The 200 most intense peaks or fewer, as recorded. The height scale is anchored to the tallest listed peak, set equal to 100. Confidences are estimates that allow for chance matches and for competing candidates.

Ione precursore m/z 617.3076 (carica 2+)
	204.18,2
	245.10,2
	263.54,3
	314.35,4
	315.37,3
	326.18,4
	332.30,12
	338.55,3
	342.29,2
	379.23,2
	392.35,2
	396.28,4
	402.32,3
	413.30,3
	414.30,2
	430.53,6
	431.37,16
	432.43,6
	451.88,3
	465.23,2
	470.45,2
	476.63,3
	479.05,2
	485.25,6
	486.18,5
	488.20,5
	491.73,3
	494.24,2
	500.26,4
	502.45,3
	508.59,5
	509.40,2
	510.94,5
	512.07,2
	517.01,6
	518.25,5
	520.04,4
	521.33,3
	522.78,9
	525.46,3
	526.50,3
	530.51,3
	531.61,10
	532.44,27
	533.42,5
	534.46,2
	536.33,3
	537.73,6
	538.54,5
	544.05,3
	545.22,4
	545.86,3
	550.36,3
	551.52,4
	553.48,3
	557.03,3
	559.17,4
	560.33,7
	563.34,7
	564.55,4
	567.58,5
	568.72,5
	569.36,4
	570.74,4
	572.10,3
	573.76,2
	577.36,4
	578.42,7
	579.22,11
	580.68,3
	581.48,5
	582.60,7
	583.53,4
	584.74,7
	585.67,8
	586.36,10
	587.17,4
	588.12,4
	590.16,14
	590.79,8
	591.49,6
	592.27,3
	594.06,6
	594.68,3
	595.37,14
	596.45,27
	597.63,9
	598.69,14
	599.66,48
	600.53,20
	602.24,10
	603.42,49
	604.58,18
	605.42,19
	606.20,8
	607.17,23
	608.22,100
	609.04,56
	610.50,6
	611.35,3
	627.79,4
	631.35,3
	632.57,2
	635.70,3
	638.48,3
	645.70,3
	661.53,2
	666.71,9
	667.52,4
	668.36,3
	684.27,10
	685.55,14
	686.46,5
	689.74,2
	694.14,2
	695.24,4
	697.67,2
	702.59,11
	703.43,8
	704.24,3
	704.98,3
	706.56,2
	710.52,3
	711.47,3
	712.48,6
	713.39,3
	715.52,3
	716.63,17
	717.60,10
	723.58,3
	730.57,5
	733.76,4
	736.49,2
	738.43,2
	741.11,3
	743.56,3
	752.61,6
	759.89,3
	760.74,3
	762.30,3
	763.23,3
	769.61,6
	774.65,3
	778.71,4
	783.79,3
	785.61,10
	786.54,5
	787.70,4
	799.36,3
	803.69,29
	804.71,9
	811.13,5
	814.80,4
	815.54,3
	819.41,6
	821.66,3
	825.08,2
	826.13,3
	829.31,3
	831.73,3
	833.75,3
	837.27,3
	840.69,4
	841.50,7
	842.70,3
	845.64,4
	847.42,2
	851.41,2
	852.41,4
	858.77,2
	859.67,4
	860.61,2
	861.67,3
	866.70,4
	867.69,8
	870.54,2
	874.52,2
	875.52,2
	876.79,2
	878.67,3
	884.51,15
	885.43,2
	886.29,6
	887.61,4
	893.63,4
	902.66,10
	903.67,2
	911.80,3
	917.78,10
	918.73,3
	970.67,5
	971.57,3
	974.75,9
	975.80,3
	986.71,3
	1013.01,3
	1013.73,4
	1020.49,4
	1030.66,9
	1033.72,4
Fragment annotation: 332.30 y3 +QGK, 532.44 y5 +TV, 603.42 y6 +A, 716.63 y7 +L, 917.78 y9 +NS, 974.75 y10 +G, 531.61 y11++ +S, 702.59 b8, 902.66 b10 +TV, 1030.66 b11 +Q, 685.55 b8-NH3, 884.51 b10-H2O, 431.37 b5 or y4, 785.61 b9-H2O or y8-H2O, 803.69 y8 or b9, 608.22 prec-H2O++, 533.42 y5 iso1, 604.58 y6 iso1, 686.46 b8-NH3 iso1, 717.60 y7 iso1, 885.43 b10-H2O iso1, 903.67 b10 iso1, 918.73 y9 iso1, 975.80 y10 iso1
Best match: DGSGNSLATVQGK, high
PTMs: none; Molecular formula: C49H84N16O21; Share of listed intensity explained: 30%; Neutral mass: 1232.601 Da; Residues the ladder does not order: D1-G2, N5-S6, T9-V10, G12-K13

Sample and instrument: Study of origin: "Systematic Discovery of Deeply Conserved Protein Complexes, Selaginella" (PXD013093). Material from Selaginella moellendorffii was analysed. Recorded for this sample: run type: fraction series; material: green tissue; extract: native protein extract, size exclusion chromatography; fraction: SEC fraction 05. The proteins underwent trypsin digestion. MS/MS acquired on Orbitrap Fusion Lumos. Expect fragment mass errors of up to 0.5 m/z.